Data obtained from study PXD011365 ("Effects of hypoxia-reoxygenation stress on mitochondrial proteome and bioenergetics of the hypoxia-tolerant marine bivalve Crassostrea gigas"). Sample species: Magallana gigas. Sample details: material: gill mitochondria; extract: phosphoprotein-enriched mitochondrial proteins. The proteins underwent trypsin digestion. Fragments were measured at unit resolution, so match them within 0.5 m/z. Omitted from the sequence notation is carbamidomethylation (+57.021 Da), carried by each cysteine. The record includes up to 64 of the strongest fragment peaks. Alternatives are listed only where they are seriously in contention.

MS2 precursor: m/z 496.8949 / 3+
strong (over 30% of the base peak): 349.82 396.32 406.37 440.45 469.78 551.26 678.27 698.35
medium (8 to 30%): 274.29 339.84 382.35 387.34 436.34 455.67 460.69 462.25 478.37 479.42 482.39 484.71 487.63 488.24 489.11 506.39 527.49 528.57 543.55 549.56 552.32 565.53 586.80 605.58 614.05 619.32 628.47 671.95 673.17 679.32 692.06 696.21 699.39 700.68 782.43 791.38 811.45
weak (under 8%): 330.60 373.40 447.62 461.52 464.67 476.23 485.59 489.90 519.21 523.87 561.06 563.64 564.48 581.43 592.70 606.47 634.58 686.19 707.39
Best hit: DKSMSELFDMASK
How sure: very high, 99%
Modified residues: none
Formula: C62H101N15O23S2
Calculated monoisotopic mass: 1487.6636 Da
Precursor mass error: -0.5 ppm
Share of listed intensity explained: 53%
Organism: Magallana gigas
Observed mass: 1487.663 Da
Stretches of unproven order: D1-M4, S5-E6
Interpreted peaks: {"436.34": "y4", "551.26": "y5", "698.35": "y6", "349.82": "y6 2+", "811.45": "y7", "406.37": "y7 2+", "462.25": "b4", "678.27": "b6", "339.84": "b6 2+", "791.38": "b7", "396.32": "b7 2+", "469.78": "b8 2+", "527.49": "b9 2+", "592.70": "b10 2+", "628.47": "b11 2+", "671.95": "b12 2+", "387.34": "b7-H2O 2+", "552.32": "y5 M+1", "679.32": "b6 M+1", "699.39": "y6 M+1"}